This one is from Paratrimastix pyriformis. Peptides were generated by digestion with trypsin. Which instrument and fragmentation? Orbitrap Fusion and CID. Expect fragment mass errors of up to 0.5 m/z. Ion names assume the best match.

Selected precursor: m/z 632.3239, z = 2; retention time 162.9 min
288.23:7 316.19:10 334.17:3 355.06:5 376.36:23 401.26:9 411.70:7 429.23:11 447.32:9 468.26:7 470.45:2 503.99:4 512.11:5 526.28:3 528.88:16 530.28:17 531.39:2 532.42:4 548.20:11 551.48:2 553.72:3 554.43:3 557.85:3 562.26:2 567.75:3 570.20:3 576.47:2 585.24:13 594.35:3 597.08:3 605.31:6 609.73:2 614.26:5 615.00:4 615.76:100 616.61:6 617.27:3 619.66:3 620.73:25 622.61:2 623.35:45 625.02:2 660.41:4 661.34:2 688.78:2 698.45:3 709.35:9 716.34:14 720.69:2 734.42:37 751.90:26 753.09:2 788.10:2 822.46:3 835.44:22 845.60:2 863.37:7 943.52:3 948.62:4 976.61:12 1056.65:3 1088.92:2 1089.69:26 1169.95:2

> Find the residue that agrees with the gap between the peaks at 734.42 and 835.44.
The spacing of 101.02 matches threonine (T), whose residue mass is 101.05.

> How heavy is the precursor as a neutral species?
The neutral mass is 1262.633 Da, from (m/z − 1.00728) × 2.

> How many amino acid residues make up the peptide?
Number of residues: 10.

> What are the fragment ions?
401.26  y3 +ILR
548.20  y4 +M[Oxidation]
734.42  y5 +W
835.44  y6 +T
948.62  y7 +L
532.42  y8^2+ +D
316.19  b3 +[Acetyl]-SAD
429.23  b4 +L
530.28  b5 +T
716.34  b6 +W
863.37  b7 +M[Oxidation]
976.61  b8 +I
1089.69  b9 +L
698.45  b6-H2O
623.35  parent-H2O^2+

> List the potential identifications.
[Acetyl]-SADLTWM[Oxidation]ILR
P(correct): 0.99